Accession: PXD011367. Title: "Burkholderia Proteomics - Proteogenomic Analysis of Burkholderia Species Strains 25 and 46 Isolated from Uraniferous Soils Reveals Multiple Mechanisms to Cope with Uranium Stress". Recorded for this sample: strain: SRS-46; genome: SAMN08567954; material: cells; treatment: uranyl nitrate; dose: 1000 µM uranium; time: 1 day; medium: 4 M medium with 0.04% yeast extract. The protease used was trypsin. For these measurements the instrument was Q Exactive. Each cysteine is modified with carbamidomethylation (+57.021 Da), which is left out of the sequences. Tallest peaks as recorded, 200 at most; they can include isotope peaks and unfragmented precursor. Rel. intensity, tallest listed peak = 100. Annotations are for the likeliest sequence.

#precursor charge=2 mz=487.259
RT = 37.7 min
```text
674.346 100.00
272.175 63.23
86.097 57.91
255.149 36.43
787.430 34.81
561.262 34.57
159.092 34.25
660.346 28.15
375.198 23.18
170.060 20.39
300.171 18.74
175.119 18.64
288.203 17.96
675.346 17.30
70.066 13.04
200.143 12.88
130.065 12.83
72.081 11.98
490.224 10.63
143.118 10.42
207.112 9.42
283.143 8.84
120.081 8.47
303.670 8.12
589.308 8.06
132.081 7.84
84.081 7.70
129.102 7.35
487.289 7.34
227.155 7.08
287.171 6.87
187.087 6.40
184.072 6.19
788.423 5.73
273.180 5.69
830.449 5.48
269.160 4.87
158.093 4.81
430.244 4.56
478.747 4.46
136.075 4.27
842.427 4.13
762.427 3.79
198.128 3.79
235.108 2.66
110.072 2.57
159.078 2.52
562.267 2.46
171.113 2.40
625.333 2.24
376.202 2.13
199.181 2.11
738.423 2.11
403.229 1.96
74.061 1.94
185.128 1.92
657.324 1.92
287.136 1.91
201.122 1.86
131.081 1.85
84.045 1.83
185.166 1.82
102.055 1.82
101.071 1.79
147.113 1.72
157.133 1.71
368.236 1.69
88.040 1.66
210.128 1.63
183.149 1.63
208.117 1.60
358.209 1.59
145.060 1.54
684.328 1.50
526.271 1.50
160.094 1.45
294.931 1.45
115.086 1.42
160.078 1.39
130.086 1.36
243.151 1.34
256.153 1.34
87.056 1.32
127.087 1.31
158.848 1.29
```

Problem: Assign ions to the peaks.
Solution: 175.119 y1 +R, 375.198 y3 +AE, 490.224 y4 +D, 561.262 y5 +A, 674.346 y6 +L, 787.430 y7 +L, 300.171 b2 +WL, 158.093 y1-NH3, 287.136 y2-NH3, 657.324 y6-NH3, 272.175 a2, 478.747 parent-NH3^2, 157.133 int(LA-CO), 185.128 int(LA), 84.045 immonium E-H2O, 86.097 immonium L/I, 88.040 immonium D, 102.055 immonium E, 159.092 immonium W, 160.094 immonium W M+1, 273.180 a2 M+1, 376.202 y3 M+1, 562.267 y5 M+1, 675.346 y6 M+1

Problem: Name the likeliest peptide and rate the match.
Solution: WLLADAER, high
Probably mixed in: GSGIAWDLR (2+), giving 145.060 b2, 288.203 y2, 403.229 y3, 589.308 y4, 660.346 y5, 830.449 y7